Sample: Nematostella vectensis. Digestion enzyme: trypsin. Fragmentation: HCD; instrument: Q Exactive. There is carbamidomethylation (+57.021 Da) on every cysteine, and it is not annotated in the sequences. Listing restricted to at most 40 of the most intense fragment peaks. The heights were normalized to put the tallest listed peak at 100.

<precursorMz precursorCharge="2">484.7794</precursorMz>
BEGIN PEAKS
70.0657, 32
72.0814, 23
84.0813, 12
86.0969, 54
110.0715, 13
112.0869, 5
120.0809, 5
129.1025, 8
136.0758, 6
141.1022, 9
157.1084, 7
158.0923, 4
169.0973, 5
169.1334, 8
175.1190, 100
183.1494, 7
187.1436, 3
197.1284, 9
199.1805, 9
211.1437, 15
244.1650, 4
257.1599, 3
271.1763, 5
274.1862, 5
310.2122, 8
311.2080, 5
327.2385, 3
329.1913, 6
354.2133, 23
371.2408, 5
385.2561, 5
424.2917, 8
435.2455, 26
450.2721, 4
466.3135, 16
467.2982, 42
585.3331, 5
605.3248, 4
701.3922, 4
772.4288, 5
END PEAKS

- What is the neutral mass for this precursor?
  Take the m/z, subtract 1.00728, multiply what remains by 2, and you get 967.544 Da.

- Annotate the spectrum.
  - 175.1190: y1
- 701.3922: y6
- 772.4288: y7
- 435.2455: y8++
- 197.1284: b2
- 157.1084: y1-H2O
- 158.0923: y1-NH3
- 169.1334: a2
- 141.1022: PA-CO internal
- 169.0973: PA internal
- 70.0657: imm(P)
- 72.0814: imm(V)
- 86.0969: imm(L/I)
- 112.0869: imm(R-NH3)

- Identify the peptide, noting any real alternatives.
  {"VPAGLNLER": 0.99}